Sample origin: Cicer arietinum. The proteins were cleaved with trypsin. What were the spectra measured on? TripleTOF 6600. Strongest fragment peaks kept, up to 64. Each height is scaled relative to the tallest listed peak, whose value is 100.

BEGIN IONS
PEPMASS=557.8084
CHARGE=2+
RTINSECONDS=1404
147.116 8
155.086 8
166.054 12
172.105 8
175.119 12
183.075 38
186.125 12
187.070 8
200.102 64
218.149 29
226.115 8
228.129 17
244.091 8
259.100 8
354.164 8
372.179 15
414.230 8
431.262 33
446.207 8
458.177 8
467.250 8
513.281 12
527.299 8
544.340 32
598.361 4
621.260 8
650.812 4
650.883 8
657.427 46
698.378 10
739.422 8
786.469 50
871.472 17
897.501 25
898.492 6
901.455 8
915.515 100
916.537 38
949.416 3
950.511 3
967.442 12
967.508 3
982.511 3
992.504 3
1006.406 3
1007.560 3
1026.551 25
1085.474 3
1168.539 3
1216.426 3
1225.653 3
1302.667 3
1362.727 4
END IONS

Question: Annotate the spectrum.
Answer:
218.149 → y2
431.262 → y4
544.340 → y5
657.427 → y6
786.469 → y7
915.515 → y8
200.102 → b2
414.230 → y4-17
897.501 → y8-18
898.492 → y8-17
1026.551 → y9-17
513.281 → y9-18(2+)
183.075 → b2-17
172.105 → a2

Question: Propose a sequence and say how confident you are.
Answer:
* AQEELINVAK (confident)

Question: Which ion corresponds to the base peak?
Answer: The peak at m/z 915.515 belongs to y8, i.e. the last 8 residues (EELINVAK), charge 1+.

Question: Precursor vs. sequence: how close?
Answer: Expected m/z 557.8088; deviation -0.7 ppm.

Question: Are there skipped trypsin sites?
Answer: Count: 0.

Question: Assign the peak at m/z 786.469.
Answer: Peak at m/z 786.469, assigned y7: the last 7 residues (ELINVAK), charge 1+.